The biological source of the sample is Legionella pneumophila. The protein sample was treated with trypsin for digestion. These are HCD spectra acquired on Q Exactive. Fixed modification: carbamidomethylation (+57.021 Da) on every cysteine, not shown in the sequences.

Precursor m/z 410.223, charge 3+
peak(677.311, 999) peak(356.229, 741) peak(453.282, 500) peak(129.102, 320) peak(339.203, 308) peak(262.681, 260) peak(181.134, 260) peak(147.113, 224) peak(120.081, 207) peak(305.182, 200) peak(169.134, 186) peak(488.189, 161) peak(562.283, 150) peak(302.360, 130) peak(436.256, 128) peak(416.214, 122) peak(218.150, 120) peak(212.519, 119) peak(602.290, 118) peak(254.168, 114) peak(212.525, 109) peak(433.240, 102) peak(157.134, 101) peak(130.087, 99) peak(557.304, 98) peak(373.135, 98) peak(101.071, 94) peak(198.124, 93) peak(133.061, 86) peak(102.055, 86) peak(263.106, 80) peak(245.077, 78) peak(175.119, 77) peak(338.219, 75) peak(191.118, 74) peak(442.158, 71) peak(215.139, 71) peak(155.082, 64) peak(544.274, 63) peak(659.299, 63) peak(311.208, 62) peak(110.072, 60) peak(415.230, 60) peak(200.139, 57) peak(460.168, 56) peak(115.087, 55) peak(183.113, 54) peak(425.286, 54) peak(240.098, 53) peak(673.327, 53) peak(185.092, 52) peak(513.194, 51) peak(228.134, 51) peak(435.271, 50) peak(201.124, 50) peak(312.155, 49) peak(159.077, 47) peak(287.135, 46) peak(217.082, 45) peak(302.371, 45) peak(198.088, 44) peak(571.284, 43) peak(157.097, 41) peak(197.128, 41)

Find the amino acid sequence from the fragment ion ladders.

The precursor ion at m/z 410.223 carries charge 3+, so its neutral mass is 1227.647 Da.

The y-ion series, read from the C-terminus, with a start of 19.018 (water plus a proton):
y1 147.113: +128.095 = K
y2 218.150: +71.037 = A
y3 305.182: +87.032 = S
y4 433.240: +128.058 = Q
y5 562.283: +129.043 = E
y6 677.311: +115.028 = D
Subtract the last y ion from the whole peptide (MH+): 551.34 = a gap, not read here

With a proton (1.007) as the starting point, the b ladder from the N-terminus reads:
b ion 356.229: +355.222 = a gap, not read here
b ion 453.282: +97.053 = P

From b 453.282, y 677.311 and the neutral mass: 99.07 = V

Reading, N- to C-terminus: [355.222]PVDEQSAK (unresolved stretches are given as masses).

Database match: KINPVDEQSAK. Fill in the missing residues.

- KIN: calculated 355.222, observed 355.222
Peptide mass: 1227.646 Da (calculated).

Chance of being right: 0.99
Interpreted peaks: 147.113 [y1], 218.150 [y2], 305.182 [y3], 433.240 [y4], 562.283 [y5], 677.311 [y6], 356.229 [b3], 453.282 [b4], 129.102 [y1-H2O], 130.087 [y1-NH3], 200.139 [y2-H2O], 201.124 [y2-NH3], 415.230 [y4-H2O], 416.214 [y4-NH3], 544.274 [y5-H2O], 659.299 [y6-H2O], 338.219 [b3-H2O], 339.203 [b3-NH3], 435.271 [b4-H2O], 436.256 [b4-NH3], 425.286 [a4], 159.077 [SA internal], 169.134 [PV-CO internal], 197.128 [PV internal], 217.082 [DE-CO internal], 228.134 [IN internal], 245.077 [DE internal], 287.135 [QSA internal], 312.155 [PVD internal], 373.135 [DEQ internal], 460.168 [DEQS internal], 101.071 [Imm-Q], 102.055 [Imm-E]